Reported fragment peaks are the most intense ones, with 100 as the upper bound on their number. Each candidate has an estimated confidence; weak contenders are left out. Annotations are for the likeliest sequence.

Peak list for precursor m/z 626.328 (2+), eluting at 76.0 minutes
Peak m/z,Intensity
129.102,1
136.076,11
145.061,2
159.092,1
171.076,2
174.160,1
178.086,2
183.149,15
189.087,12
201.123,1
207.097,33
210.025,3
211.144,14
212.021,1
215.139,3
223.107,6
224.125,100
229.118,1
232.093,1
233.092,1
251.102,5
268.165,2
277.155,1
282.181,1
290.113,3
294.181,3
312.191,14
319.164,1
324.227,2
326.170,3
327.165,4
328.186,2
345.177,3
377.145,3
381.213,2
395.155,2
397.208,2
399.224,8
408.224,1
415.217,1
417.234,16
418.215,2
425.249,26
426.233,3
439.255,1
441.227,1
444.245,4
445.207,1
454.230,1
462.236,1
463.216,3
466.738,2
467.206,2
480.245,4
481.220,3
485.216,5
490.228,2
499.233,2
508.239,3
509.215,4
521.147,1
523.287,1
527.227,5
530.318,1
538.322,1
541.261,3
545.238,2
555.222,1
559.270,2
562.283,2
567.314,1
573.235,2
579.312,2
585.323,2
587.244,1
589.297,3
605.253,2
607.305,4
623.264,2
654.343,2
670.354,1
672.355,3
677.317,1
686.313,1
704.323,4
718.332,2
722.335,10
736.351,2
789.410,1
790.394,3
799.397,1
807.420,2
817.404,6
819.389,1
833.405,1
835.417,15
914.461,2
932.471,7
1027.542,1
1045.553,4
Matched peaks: 207.10 -> y2+ | 417.23 -> y4+ | 530.32 -> y5+ | 251.10 -> b2+ | 395.16 -> b4+ | 508.24 -> b5+ | 607.31 -> b6+ | 722.34 -> b7+ | 835.42 -> b8+ | 932.47 -> b9+ | 1045.55 -> b10+ | 189.09 -> y2-H2O+ | 399.22 -> y4-H2O+ | 233.09 -> b2-H2O+ | 290.11 -> b3-H2O+ | 377.15 -> b4-H2O+ | 490.23 -> b5-H2O+ | 589.30 -> b6-H2O+ | 704.32 -> b7-H2O+ | 817.40 -> b8-H2O+ | 914.46 -> b9-H2O+ | 1027.54 -> b10-H2O+ | 223.11 -> a2+ | 480.25 -> a5+ | 579.31 -> a6+ | 807.42 -> a8+ | 232.09 -> internal SGS | 294.18 -> internal PIT-H2O | 312.19 -> internal PIT | 324.23 -> internal LPI | 326.17 -> internal DLP | 328.19 -> internal LVD | 345.18 -> internal SGSL | 415.22 -> internal SLVD | 439.26 -> internal DLPI | 136.08 -> imm Y
Proposed sequence: YSGSLVDLPITS 99%
Modified residues: none
Formula: C56H90N12O20
Calculated mass: 1250.6394 Da
Share of listed intensity explained: 42%
Measured neutral mass: 1250.641 Da
Residues whose order the peaks leave open: Y1-S2, G3-S4, T11-S12

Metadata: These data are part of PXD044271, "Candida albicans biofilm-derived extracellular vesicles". The biological material was derived from Candida albicans. Sample details: strain: SC5314; material: biofilm-derived extracellular vesicles; medium: RPMI 1640 with HEPES; time: 48 h biofilm growth. enzyme=trypsin. Spectra were acquired on Q Exactive HF.